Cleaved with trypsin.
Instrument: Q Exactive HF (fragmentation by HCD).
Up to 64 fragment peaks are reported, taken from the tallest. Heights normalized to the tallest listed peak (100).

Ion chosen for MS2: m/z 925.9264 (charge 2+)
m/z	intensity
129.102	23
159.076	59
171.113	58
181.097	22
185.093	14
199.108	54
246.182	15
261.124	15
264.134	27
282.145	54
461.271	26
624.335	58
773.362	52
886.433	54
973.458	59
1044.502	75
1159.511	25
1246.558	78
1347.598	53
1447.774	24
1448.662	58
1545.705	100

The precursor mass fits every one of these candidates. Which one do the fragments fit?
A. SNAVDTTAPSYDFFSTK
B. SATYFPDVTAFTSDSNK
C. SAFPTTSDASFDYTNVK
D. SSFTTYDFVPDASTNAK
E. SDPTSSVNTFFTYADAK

Answer: C
The number of matched b and y ions is 0 for A, 1 for B, 13 for C, 0 for D and 0 for E.

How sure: confident, 99%
Peak annotations: 246.182 -> y2 | 461.271 -> y4 | 624.335 -> y5 | 886.433 -> y7 | 973.458 -> y8 | 1044.502 -> y9 | 1159.511 -> y10 | 1246.558 -> y11 | 1347.598 -> y12 | 1448.662 -> y13 | 1545.705 -> y14 | 773.362 -> y14^2 | 159.076 -> b2 | 129.102 -> y1-18 | 171.113 -> internal PT-28 | 181.097 -> internal PT-18 | 199.108 -> internal PT